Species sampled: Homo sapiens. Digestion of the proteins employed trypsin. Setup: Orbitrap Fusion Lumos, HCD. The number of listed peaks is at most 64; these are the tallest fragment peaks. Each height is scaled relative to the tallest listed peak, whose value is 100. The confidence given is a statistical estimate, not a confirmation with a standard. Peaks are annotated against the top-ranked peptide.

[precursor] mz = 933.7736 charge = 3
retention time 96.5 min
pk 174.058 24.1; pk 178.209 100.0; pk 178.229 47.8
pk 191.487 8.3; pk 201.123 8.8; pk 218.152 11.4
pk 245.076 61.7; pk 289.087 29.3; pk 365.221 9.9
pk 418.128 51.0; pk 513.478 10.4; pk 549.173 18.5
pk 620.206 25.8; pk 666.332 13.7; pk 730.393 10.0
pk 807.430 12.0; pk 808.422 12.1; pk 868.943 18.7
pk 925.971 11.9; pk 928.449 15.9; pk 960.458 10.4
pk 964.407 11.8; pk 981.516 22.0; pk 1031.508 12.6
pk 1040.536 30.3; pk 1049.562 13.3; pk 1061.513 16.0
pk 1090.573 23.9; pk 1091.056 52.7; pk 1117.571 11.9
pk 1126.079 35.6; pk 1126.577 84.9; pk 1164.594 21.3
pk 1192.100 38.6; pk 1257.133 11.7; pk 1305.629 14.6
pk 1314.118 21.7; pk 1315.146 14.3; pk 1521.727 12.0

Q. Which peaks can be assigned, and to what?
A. b1 (174.058), y2-NH3 (201.123), y2 (218.152), b2 (289.087), y3 (365.221), b3 (418.128), b4 (549.173), b5 (620.206), y6 (807.430), y14^2+ (868.943), y17-NH3^2+ (1031.508), y8 (1049.562), y18^2+ (1090.573), y19-NH3^2+ (1117.571), y19^2+ (1126.079), y19^2+ M+1 (1126.577), y9 (1164.594), y12 (1521.727)

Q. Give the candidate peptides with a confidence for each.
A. [Acetyl]-MDEMATTQISKDELDELK[GG]EAFAK - near certain, 99%